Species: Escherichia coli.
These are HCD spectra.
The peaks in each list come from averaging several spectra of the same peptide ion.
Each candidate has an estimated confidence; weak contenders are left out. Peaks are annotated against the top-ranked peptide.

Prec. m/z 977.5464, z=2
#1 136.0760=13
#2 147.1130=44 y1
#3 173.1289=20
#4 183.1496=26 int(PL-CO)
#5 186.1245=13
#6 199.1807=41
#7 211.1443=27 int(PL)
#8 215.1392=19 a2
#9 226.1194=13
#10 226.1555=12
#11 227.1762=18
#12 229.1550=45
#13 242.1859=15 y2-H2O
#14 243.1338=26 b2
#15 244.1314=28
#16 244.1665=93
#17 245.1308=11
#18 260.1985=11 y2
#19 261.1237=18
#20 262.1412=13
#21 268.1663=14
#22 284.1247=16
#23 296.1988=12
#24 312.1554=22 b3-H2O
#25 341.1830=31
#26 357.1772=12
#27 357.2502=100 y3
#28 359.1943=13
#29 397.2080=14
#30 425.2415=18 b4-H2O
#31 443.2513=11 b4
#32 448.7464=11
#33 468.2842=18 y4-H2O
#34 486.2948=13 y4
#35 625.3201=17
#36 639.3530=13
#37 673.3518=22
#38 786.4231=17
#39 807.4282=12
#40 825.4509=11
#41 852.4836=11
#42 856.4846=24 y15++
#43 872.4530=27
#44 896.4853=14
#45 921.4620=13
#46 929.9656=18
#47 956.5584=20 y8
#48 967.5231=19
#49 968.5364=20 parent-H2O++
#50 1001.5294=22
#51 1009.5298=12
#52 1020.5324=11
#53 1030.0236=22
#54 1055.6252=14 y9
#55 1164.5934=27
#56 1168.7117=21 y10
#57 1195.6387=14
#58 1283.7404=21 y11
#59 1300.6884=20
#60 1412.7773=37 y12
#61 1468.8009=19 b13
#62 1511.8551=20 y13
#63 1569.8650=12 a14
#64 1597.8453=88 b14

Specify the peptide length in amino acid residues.
Length: 17 residues.

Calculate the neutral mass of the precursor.
Computed: 1953.078 Da. Method: (m/z − 1.00728) × 2.

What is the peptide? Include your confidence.
LESLVEDLVNRSIEPLK
Conf.: 99%